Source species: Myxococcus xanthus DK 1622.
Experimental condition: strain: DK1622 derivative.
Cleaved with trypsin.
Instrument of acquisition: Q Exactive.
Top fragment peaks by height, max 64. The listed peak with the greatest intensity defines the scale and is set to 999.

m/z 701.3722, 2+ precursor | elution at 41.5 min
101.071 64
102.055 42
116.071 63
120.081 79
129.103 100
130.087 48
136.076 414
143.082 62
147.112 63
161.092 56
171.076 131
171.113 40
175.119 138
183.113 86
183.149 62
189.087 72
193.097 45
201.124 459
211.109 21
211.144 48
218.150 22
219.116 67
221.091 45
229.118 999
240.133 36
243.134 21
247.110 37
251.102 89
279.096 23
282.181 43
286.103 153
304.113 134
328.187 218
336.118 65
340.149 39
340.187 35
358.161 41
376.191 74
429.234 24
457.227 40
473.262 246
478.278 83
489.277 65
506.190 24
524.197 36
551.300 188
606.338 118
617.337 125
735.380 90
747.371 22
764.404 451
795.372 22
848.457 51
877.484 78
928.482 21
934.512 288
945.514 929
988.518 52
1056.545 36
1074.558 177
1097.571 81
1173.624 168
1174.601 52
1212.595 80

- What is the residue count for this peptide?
  12 residues.

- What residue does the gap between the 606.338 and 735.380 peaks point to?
  The difference is 129.042, which corresponds to glutamate (E), residue mass 129.043.

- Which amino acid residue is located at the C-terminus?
  The residue is arginine (R).

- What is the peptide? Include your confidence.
  VEVEPLEQGFVR [very strong]

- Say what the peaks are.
  101.071: Q immonium, 102.055: E immonium, 120.081: F immonium, 175.119: y1, 183.149: int PL-CO, 201.124: a2, 211.109: b2-H2O, 211.144: int PL, 229.118: b2, 243.134: int LE, 328.187: b3, 340.149: int EVE-H2O, 340.187: int EPL, 358.161: int EVE, 429.234: a4, 457.227: b4, 473.262: y8^2, 478.278: y4, 606.338: y5, 735.380: y6, 848.457: y7, 928.482: y8-NH3, 945.514: y8, 1056.545: y9-H2O, 1074.558: y9, 1173.624: y10

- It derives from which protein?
  Probable potassium transport system protein Kup (kup, Q1DFF8), residues 555 to 566.

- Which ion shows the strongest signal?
  The ion observed at m/z 229.118 is b2. It represents the first 2 residues (VE), charge 1+.